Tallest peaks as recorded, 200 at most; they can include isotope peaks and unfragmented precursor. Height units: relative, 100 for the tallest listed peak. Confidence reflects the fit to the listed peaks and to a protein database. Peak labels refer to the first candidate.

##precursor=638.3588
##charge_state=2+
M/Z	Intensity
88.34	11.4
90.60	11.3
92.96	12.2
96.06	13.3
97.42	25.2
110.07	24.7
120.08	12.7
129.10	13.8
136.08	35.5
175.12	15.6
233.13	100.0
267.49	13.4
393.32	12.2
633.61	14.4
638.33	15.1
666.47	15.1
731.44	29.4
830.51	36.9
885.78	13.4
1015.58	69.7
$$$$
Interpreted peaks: y1 at 175.12 | y6 at 731.44 | y7 at 830.51 | y9 at 1015.58 | a2 at 233.13
Candidates:
  M(ox)LGQVLDSLKR | good, 90%
PTMs: oxidation on M1
Calculated monoisotopic mass: 1274.7017 Da
Mass error: +1.1 ppm
Explained intensity: 51%
Bonds covered: 4 of 10
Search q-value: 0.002
Source protein: Uncharacterized protein (NVIE_002240, A0A060HCG6)
Residues the ladder does not order: M1-L2, G3-Q4, L6-K10

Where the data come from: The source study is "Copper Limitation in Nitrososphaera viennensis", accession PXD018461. Source organism: Nitrososphaera viennensis EN76. Conditions of this sample: strain: EN76; material: cells; treatment: copper limitation (TETA chelator); time: 13 days; extract: TRIzol protein extract. Enzyme: trypsin. Mass spectrometer used: Q Exactive Plus. The software merged each recognised isotope cluster into one peak at charge 1.